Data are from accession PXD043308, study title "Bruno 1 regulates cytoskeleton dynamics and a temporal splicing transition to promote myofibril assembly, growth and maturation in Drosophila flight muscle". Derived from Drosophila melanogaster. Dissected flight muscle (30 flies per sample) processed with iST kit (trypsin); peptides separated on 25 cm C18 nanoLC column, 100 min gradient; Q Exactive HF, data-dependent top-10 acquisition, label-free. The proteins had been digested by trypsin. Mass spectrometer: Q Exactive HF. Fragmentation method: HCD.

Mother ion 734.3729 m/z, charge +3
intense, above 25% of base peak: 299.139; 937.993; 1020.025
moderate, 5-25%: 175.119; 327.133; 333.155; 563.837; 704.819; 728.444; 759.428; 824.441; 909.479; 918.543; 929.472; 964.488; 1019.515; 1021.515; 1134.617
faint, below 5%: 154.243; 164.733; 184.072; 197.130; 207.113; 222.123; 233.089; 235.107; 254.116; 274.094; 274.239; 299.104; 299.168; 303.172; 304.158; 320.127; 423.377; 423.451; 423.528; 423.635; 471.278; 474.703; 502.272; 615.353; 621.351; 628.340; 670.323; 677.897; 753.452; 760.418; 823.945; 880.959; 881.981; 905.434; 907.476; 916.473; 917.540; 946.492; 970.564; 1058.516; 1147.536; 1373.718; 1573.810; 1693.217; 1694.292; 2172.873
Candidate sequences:
1. YYGGNEYIDRIELLAQQR - 0.99
Modifications: none
Precursor error: +2.5 ppm
Intensity explained: 68%
Backbone bonds with an ion: 15 of 17
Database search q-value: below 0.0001
From protein: Serine hydroxymethyltransferase (Shmt, Q9W457)
Organism: Drosophila melanogaster
Residues whose order the peaks leave open: I11-E12, A15-Q16
Fragment annotation: y(1) 175.119, a(2) 299.139, y(2) 303.172, b(2) 327.133, y(4) 502.272, y(9)(2+) 563.837, y(5) 615.353, y(10)(2+) 621.351, y(11)(2+) 677.897, y(6) 728.444, y(12)(2+) 759.428, y(13)(2+) 823.945, y(14)(2+) 880.959, y(15)(2+) 909.479, y(16)-NH3(2+) 929.472, y(16)(2+) 937.993, y(8) 970.564, y(17)(2+) 1019.515, y(17)(2+) isotope 1020.025